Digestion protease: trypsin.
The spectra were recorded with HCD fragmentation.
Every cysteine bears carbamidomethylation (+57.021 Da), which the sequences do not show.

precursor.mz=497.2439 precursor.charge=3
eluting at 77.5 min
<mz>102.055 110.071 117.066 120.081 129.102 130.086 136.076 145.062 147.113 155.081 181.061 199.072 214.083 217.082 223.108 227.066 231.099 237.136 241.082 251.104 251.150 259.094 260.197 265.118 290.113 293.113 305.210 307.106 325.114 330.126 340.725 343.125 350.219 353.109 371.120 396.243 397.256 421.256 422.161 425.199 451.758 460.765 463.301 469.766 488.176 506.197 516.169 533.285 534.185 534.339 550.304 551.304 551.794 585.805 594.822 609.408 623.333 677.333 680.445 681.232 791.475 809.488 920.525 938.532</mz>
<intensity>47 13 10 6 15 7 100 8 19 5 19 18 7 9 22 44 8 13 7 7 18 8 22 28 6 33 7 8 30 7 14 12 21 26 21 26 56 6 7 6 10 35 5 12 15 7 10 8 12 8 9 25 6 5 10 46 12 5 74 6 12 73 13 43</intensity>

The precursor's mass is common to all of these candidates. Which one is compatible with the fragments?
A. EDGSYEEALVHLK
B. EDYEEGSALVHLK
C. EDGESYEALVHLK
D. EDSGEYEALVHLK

It is A, EDGSYEEALVHLK. Matching the b and y ions to the spectrum gives 14 for A, 8 for B, 11 for C and 11 for D.

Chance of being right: 99%
Peak annotations: 147.11 y1, 260.20 y2, 397.26 y3, 609.41 y5, 305.21 y5++, 680.45 y6, 340.73 y6++, 809.49 y7, 938.53 y8, 469.77 y8++, 551.30 y9++, 594.82 y10++, 623.33 y11++, 681.23 b6, 129.10 y1-H2O, 130.09 y1-NH3, 791.48 y7-H2O, 396.24 y7-H2O++, 920.53 y8-H2O, 460.77 y8-H2O++, 585.81 y10-H2O++, 227.07 b2-H2O, 371.12 b4-H2O, 534.19 b5-H2O, 102.06 a1, 217.08 a2, 117.07 int(GS-CO), 145.06 int(GS), 223.11 int(SY-CO), 231.10 int(EE-CO), 237.14 int(VH), 241.08 int(EE-H2O), 251.10 int(SY), 251.15 int(HL), 259.09 int(EE), 265.12 int(YE-CO), 293.11 int(YE), 350.22 int(LVH), 421.26 int(ALVH), 463.30 int(LVHL), 110.07 imm(H), 136.08 imm(Y)